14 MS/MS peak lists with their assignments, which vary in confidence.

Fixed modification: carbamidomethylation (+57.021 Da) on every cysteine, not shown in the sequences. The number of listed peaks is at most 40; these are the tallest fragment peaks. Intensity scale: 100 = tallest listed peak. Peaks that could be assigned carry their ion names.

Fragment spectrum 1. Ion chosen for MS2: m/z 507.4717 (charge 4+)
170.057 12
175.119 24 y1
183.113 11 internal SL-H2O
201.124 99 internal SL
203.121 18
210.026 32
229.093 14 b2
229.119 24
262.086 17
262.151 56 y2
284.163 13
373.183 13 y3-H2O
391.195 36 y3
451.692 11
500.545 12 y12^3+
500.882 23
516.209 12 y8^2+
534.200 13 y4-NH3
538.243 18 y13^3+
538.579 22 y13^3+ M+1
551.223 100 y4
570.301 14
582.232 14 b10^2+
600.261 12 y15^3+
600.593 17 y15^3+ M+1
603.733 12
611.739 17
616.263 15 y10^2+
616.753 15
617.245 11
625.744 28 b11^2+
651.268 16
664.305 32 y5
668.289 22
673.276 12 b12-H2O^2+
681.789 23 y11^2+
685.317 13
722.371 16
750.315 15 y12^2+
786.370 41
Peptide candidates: {"NNDALHMSLESLICESR + a calcium ion in place of two protons (+37.947 Da) (site open)": "fairly confident"}
Organism: Homo sapiens
Neutral mass: 2025.858 Da

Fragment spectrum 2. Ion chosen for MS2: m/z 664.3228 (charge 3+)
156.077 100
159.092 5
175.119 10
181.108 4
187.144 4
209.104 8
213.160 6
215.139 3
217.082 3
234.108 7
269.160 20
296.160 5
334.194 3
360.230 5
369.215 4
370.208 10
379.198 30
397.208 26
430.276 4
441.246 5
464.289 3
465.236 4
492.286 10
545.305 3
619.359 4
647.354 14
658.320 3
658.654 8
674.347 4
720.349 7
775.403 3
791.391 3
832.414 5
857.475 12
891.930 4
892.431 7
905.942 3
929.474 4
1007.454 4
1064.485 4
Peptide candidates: unknown
Neutral mass: 1989.947 Da

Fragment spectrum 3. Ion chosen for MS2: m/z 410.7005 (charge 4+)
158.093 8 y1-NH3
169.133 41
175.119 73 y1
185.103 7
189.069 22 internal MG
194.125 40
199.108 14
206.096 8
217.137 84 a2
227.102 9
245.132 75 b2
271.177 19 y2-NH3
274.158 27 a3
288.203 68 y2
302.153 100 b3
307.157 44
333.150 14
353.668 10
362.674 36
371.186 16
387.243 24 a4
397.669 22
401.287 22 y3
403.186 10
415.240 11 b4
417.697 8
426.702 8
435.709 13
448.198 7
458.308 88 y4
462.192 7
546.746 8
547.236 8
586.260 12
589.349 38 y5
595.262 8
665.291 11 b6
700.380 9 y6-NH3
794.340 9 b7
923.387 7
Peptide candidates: {"IMGIPEEEQMGLLR with an aluminium ion in place of three protons (+23.958 Da) (unlocalised)": "fairly confident"}
Organism: Homo sapiens
Neutral mass: 1638.773 Da

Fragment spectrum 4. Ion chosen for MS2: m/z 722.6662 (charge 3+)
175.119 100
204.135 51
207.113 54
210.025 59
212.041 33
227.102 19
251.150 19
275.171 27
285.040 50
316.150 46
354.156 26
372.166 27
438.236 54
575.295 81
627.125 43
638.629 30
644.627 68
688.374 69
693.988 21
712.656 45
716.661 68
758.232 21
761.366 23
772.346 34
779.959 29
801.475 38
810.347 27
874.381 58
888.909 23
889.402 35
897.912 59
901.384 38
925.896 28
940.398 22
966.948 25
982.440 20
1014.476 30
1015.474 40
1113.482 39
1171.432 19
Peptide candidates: not identified
Neutral mass: 2164.977 Da

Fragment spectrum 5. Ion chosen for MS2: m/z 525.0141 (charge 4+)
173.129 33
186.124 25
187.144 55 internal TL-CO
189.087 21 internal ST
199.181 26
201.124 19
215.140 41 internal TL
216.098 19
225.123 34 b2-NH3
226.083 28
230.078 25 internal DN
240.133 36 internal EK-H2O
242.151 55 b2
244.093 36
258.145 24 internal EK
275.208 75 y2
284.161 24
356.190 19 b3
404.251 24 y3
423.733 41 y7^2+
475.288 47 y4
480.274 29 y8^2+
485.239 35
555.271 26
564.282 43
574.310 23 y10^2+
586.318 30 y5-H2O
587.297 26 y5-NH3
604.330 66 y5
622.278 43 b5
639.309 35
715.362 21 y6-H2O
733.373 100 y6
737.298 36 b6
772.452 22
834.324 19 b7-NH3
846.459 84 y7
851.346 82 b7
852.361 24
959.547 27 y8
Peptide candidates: {"LQNELDNVSTLLEEAEKK with an aluminium ion in place of three protons (+23.958 Da) (unlocalised)": "fairly confident"}
Organism: Homo sapiens
Neutral mass: 2096.027 Da

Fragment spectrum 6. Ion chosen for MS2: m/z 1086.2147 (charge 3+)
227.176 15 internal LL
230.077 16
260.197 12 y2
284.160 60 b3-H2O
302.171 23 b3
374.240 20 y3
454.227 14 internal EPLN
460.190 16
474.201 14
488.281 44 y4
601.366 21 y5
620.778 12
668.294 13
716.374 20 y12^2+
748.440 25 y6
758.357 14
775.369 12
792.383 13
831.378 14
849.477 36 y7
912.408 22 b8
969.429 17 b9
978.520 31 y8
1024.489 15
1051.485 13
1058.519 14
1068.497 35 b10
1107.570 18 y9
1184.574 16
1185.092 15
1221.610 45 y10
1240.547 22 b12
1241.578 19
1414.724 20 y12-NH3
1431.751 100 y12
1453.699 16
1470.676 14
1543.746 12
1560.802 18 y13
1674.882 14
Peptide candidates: {"TSLLDNMIGVGDMVLLEPLNEETFINNLK with an aluminium ion in place of three protons (+23.958 Da) (unlocalised)": "fairly confident"}
Organism: Homo sapiens
Neutral mass: 3255.622 Da

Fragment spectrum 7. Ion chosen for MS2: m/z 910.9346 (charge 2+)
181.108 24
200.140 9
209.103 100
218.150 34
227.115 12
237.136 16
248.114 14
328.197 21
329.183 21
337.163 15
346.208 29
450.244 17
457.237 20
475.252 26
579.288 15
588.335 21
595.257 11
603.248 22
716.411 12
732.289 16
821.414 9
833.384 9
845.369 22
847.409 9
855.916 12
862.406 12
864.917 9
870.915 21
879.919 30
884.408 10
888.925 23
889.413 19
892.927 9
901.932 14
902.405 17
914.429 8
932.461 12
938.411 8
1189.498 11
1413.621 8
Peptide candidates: none found
Neutral mass: 1819.855 Da

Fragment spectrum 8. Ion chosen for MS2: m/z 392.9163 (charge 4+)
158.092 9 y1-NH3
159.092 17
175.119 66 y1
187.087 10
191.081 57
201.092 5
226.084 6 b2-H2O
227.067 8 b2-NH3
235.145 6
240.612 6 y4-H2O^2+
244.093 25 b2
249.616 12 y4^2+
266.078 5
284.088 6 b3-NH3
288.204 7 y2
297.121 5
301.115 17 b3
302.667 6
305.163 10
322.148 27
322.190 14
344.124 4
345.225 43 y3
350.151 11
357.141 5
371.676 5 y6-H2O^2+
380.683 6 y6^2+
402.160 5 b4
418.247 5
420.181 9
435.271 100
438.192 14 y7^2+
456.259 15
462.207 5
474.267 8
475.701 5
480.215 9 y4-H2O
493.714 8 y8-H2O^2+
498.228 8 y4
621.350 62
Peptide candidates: {"DQGTYEDYVEGLR plus an aluminium ion in place of three protons (+23.958 Da), site not determined": "fairly confident"}
Organism: Homo sapiens
Neutral mass: 1567.636 Da

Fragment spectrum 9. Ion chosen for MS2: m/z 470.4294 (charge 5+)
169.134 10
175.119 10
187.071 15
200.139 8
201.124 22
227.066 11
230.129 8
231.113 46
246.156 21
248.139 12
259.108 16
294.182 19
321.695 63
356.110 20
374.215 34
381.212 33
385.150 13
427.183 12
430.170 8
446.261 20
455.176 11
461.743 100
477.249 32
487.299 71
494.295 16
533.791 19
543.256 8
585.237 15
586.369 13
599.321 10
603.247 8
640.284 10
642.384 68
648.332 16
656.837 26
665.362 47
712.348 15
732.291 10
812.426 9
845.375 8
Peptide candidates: no reliable match
Neutral mass: 2347.111 Da

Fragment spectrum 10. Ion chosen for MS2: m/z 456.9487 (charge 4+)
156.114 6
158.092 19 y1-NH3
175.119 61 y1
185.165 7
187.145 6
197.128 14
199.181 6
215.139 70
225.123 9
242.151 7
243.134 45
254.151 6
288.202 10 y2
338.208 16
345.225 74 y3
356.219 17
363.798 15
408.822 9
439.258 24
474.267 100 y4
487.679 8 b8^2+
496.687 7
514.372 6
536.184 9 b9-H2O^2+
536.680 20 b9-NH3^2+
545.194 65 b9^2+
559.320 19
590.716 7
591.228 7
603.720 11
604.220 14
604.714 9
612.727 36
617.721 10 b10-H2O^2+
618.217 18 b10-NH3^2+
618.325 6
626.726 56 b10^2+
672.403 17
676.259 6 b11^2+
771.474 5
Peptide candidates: {"NKDQGTYEDYVEGLR + a calcium ion in place of two protons (+37.947 Da) (site open)": "fairly confident"}
Organism: Homo sapiens
Neutral mass: 1823.766 Da

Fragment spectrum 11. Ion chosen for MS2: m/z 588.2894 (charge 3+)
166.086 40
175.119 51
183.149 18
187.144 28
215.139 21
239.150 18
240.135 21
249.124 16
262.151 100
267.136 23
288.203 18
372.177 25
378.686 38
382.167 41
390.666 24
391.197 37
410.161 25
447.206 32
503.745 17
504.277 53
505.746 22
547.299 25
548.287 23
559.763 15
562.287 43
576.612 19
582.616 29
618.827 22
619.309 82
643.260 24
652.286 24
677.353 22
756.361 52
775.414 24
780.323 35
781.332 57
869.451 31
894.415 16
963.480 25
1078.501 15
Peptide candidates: unidentified
Neutral mass: 1761.846 Da

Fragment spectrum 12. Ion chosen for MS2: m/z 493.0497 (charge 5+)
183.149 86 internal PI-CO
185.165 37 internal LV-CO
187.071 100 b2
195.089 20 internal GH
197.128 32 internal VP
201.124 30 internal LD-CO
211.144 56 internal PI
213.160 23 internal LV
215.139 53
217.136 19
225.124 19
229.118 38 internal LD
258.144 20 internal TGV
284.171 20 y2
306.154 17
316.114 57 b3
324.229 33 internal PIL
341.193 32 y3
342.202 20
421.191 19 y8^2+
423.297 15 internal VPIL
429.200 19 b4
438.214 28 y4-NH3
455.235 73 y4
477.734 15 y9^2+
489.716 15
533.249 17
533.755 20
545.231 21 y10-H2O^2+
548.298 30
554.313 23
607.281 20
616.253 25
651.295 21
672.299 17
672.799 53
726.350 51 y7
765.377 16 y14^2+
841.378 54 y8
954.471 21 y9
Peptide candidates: {"GEELFTGVVPILVELDGDVNGHK + an aluminium ion in place of three protons (+23.958 Da) (site open)": "fairly confident"}
Organism: Aequorea victoria
Neutral mass: 2460.212 Da

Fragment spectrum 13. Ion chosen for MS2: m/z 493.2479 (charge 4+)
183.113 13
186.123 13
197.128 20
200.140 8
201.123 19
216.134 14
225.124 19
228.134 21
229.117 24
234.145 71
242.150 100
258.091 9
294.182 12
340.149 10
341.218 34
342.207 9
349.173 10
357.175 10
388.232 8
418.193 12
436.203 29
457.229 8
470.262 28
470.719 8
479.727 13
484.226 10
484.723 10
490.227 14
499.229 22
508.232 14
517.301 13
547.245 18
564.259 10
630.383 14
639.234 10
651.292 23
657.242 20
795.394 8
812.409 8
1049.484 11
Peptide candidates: no confident match
Neutral mass: 1968.962 Da

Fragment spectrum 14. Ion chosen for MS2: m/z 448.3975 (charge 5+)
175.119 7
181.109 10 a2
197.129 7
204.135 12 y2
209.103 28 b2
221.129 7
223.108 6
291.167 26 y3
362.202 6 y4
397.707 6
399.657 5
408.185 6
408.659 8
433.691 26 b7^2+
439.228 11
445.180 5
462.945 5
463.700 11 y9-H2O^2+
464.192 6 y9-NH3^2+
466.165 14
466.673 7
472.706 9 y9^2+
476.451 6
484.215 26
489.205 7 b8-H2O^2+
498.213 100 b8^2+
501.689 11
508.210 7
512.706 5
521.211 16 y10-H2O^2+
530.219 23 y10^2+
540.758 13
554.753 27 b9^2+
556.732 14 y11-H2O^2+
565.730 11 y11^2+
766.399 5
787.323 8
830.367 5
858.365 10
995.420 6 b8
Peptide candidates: {"HAEQERDELADEITNSASGK and a calcium ion in place of two protons (+37.947 Da), position not fixed by the fragments": "tentative"}
Neutral mass: 2236.951 Da

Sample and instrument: The sample under study is from Homo sapiens. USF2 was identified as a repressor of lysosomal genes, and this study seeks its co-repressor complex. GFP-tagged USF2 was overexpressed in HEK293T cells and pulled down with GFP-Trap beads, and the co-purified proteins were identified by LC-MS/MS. Experimental condition: strain: HEK293T; material: cells; genotype: overexpression of GFP-USF2; treatment: GFP-Trap pull-down (bait GFP-USF2); extract: GFP-Trap eluate. The peptides come from proteins digested with trypsin. Instrument: Orbitrap Exploris 240 (fragmentation by HCD).